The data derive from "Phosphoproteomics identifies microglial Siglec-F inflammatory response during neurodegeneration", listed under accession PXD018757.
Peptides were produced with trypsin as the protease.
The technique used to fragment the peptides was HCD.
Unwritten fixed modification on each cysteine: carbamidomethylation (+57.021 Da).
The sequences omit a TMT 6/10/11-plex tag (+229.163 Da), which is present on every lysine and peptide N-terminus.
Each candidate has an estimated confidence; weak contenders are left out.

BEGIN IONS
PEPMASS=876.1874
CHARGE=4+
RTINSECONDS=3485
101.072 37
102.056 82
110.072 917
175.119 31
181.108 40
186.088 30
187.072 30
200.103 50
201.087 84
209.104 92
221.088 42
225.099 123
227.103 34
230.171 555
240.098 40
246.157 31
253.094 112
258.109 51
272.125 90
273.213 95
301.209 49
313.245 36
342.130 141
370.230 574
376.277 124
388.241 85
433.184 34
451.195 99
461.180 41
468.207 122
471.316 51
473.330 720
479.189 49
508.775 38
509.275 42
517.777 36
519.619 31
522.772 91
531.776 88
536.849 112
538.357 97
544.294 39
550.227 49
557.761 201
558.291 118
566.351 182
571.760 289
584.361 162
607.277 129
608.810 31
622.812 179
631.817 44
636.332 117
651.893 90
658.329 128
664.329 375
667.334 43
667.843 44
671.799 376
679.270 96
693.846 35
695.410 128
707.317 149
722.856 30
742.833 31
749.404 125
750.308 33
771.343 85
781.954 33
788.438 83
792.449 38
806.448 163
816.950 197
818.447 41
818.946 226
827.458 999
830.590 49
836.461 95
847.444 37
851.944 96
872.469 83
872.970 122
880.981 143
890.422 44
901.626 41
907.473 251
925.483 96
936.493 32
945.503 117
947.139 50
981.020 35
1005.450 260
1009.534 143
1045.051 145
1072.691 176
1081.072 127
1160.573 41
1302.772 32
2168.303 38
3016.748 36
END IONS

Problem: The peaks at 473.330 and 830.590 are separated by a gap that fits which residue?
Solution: The gap equals 357.260 and corresponds to lysine (K) with a TMT 6/10/11-plex tag, which has a residue mass of 357.258.

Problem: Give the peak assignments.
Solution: immonium H (110.072), y2 (473.330), b2-H3PO4 (370.230), tag ion (230.171), b10 2+ (671.799), b4 (664.329), b8 2+ (571.760), b7 (1005.450), b7-H3PO4 (907.473), y12 2+ (816.950), b4-H3PO4 (566.351), b10-H3PO4 2+ (622.812), y6 (1072.691), b11 2+ (707.317), y17 2+ (1045.051), y13 2+ (880.981), y16 2+ (1009.534), internal PED (342.130), b9 2+ (607.277), b11-H3PO4 2+ (658.329), y9 2+ (695.410), y1 (376.277), internal DH-CO (225.099), b2 (468.207), y13-NH3 2+ M+1 (872.970), b9-H3PO4 2+ (558.291), a4 (636.332), y14 2+ (945.503), y6 2+ (536.849), internal DH (253.094), internal PEDHAE (679.270), a1 (273.213), internal HA (209.104), b8-H3PO4 2+ (522.772), y8 2+ (651.893), internal AEA (272.125), b13 2+ (771.343), internal AE (201.087), y13-NH3 2+ (872.469), y11 2+ (788.438), immonium E (102.056), internal EQ (258.109), internal AAG (200.103), internal PEDH (479.189), internal PEDHA (550.227), y3 (830.590), b1 (301.209), b6 (890.422), internal S(+79.97)PVP (461.180), y4 (901.626), internal HA-CO (181.108), internal EQ-H2O (240.098), b6-H3PO4 (792.449), immonium Q (101.072), b12-H3PO4 2+ (693.846), y15 2+ (981.020), internal PE (227.103), y14-H2O 2+ (936.493), y8 (1302.772), b12 2+ (742.833), internal GE (187.072), internal QG (186.088)

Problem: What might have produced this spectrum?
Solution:
#1 AS(+79.97)PVPEDHAEAAGAEQGGESTEGNAKPK	0.99